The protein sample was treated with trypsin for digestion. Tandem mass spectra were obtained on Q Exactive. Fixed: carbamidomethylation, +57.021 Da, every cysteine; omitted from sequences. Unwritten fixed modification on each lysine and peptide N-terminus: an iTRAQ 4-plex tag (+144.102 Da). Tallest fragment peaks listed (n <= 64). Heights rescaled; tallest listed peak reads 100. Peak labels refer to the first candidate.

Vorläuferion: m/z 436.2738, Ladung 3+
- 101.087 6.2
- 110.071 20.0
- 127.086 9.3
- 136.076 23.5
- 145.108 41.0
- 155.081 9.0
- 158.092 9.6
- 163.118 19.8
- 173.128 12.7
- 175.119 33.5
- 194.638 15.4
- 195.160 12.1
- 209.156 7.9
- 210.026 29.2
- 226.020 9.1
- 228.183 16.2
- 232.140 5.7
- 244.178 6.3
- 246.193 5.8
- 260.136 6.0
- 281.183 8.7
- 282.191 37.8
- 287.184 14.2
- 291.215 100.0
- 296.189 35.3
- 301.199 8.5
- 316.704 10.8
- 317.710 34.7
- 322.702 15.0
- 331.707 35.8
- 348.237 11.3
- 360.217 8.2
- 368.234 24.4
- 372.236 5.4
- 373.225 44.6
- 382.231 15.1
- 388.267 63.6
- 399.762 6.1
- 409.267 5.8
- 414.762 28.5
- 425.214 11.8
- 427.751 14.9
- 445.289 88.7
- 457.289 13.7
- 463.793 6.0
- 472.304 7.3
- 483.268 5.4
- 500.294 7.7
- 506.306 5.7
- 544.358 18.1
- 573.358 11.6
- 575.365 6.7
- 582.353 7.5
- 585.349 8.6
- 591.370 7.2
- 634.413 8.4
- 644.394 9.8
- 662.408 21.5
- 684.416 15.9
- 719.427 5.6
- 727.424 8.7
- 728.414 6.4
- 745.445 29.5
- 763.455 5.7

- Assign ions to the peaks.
  291.22 y(1), 388.27 y(2), 194.64 y(2)^2+, 445.29 y(3), 544.36 y(4), 209.16 b(1)^2+, 591.37 b(3), 296.19 b(3)^2+, 662.41 b(4), 331.71 b(4)^2+, 763.46 b(5), 382.23 b(5)^2+, 573.36 b(3)-H2O, 287.18 b(3)-H2O^2+, 644.39 b(4)-H2O, 322.70 b(4)-H2O^2+, 745.45 b(5)-H2O, 373.23 b(5)-H2O^2+, 500.29 b(8)-NH3^2+, 634.41 a(4), 127.09 GP-CO internal, 155.08 GP internal, 145.11 tag ion

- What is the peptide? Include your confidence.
  - KSSATVGPK 99%